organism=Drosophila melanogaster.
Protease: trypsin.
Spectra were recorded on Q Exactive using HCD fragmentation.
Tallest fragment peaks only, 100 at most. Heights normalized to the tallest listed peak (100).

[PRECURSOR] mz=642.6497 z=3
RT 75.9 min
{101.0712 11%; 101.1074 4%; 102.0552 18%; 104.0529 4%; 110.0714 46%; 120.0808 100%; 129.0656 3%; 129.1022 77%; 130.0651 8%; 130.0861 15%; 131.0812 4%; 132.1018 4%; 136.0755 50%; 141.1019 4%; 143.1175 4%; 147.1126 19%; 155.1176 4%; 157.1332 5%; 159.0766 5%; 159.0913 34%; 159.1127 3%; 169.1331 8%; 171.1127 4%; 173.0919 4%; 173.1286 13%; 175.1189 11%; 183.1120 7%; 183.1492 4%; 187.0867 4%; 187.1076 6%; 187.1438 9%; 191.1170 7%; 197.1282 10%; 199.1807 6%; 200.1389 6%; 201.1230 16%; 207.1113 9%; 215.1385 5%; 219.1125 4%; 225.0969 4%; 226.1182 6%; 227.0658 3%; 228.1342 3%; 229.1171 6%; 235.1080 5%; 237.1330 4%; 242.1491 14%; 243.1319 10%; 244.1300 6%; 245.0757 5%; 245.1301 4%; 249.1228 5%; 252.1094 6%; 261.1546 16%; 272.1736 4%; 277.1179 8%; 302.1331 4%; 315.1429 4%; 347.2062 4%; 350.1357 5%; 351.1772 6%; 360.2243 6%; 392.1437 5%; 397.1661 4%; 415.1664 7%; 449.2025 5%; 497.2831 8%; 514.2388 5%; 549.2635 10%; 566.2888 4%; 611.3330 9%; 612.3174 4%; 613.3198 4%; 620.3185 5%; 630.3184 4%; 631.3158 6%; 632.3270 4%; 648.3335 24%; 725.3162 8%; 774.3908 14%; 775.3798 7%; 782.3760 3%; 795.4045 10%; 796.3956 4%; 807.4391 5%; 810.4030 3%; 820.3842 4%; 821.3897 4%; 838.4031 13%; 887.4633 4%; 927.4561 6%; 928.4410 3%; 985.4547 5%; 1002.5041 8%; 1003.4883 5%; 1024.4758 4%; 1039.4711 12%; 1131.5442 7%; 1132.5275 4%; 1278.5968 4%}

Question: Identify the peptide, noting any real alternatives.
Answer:
#1 KAFSDVFEDLYNHVNK 99%

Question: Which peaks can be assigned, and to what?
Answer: 120.0808 = F immonium, 129.1022 = y1-H2O, 136.0755 = Y immonium, 110.0714 = H immonium, 648.3335 = b6, 147.1126 = y1, 102.0552 = E immonium, 201.1230 = internal-DL-CO, 261.1546 = y2, 130.0861 = y1-NH3, 774.3908 = y6, 1039.4711 = b9, 549.2635 = b5, 795.4045 = b7, 207.1113 = internal-FS-CO, 611.3330 = y5, 497.2831 = y4, 277.1179 = internal-FE, 1002.5041 = y8, 183.1120 = b2-NH3, 1131.5442 = y9, 191.1170 = internal-AF-CO, 351.1772 = internal-NHV, 229.1171 = internal-DL, 200.1389 = b2, 252.1094 = internal-NH, 631.3158 = b6-NH3, 244.1300 = y2-NH3, 360.2243 = y3, 392.1437 = internal-FED, 350.1357 = internal-FSD, 449.2025 = internal-FSDV, 245.0757 = internal-ED, 235.1080 = internal-FS, 249.1228 = internal-FE-CO, 514.2388 = internal-YNHV, 237.1330 = internal-HV, 347.2062 = b3, 887.4633 = y7, 630.3184 = b6-H2O, 1278.5968 = y10, 131.0812 = y2++, 302.1331 = internal-SDV, 101.1074 = a1, 219.1125 = internal-AF, 227.0658 = internal-ED-H2O

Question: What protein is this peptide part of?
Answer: Ribonucleoside-diphosphate reductase large subunit (RnrL, P48591), residues 103 to 118.

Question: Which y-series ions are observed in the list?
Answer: y1, y2, y3, y4, y5, y6, y7, y8, y9 and y10.

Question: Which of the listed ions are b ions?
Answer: b2, b3, b5, b6, b7 and b9.

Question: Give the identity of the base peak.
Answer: The annotation at m/z 120.0808 is F immonium, which stands for the immonium ion of phenylalanine.